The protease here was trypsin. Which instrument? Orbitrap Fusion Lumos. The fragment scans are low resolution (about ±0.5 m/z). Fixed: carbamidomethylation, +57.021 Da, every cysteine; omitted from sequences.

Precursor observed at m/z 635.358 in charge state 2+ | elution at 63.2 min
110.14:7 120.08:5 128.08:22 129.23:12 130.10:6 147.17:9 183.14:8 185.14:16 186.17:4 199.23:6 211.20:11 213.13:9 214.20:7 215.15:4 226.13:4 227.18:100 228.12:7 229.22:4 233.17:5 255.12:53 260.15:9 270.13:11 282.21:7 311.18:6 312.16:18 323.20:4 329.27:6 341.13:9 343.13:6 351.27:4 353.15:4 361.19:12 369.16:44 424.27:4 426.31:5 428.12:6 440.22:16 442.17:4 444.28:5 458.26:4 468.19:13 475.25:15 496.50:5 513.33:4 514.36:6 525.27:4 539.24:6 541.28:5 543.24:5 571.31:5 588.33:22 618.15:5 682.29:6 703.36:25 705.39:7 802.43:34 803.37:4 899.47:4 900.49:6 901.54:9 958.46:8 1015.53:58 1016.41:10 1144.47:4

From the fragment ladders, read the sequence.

At charge 2+, a precursor m/z of 635.358 gives a neutral mass of 1268.701 Da.

y series, read from the C-terminus, starting from water plus a proton (19.018):
y1 147.17: +128.15 = K/Q
y2 260.15: +112.98 = L/I
y3 361.19: +101.04 = T
y4 475.25: +114.06 = N
y5 588.33: +113.08 = L/I
y6 703.36: +115.03 = D
y7 802.43: +99.07 = V
y8 901.54: +99.11 = V
y9 958.46: +56.92 = G
y10 1015.53: +57.07 = G
End of the y ladder to MH+: 254.18 = residues not identified by this step

From the N-terminus, the b series, with one proton (1.007) as its origin:
b 255.12: +254.11 = residues not identified by this step
b 312.16: +57.04 = G
b 369.16: +57.00 = G
b 468.19: +99.03 = V
b 682.29: +214.10 = a gap that fits D + V, or L/I + T (order open)

Combined: (254.11 Da)GGVVDLNTL(K/Q). These steps give only the mass of each gap. L = Leu or Ile.

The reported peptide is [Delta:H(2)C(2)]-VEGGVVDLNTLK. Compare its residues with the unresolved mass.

254.11 Da is [Delta:H(2)C(2)]-VE, whose residues add up to 254.127.
Calculated mass 1268.698 Da; observed 1268.701 Da.

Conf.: strong
Assigned peaks: a2 227.18, y10 1015.53, b2 255.12, b4 369.16, y7 802.43, y6 703.36, y5 588.33, b3 312.16, a5 440.22, y4 475.25, b5 468.19, y3 361.19, y10 iso1 1016.41, y8 901.54, y1 147.17, a4 341.13, y2 260.15, y9 958.46, a6 539.24, b7 682.29, y5-NH3 571.31, y7 iso1 803.37, b4-H2O 351.27, y4-NH3 458.26